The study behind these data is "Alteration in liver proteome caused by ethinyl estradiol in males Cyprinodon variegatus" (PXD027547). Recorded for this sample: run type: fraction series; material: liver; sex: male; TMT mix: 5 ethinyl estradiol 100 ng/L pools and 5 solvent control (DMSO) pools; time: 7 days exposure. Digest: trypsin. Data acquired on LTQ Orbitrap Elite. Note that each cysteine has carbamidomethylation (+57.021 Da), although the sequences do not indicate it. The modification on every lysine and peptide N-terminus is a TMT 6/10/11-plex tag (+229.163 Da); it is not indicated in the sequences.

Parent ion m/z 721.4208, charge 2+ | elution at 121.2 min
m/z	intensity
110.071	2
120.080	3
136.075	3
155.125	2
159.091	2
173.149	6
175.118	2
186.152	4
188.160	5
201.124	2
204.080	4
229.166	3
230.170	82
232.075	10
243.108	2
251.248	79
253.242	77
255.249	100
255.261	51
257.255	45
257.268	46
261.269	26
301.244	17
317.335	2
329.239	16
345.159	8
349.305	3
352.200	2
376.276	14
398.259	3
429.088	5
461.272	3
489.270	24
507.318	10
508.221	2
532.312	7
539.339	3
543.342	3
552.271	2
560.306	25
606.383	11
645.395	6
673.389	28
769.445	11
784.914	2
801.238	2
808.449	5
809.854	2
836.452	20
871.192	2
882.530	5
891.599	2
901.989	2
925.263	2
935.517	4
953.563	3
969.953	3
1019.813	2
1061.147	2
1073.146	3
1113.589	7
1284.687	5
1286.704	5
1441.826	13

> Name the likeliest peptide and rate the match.
VCALYVMK
Reliability: near certain
Competing matches: none close

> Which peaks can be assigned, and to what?
immonium Y at 136.075, cleaved tag at 230.170, a1 at 301.244, b1 at 329.239, int(CAL) at 345.159, y1 at 376.276, a2 at 461.272, b2 at 489.270, y2 at 507.318, int(CALY) at 508.221, a3 at 532.312, b3 at 560.306, y3 at 606.383, a4 at 645.395, b4 at 673.389, y4 at 769.445, b5 at 836.452, y5 at 882.530, b6 at 935.517, y6 at 953.563, y7 at 1113.589, prec at 1441.826

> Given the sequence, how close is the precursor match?
The expected m/z is 721.4192, making the error +2.2 ppm.

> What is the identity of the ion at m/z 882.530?
m/z 882.530 is labelled y5, which refers to the last 5 residues (LYVMK), charge 1+.

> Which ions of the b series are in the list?
b1, b2, b3, b4, b5 and b6.

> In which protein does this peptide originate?
Malectin (A0A3Q2DXQ0), residues 194 to 201.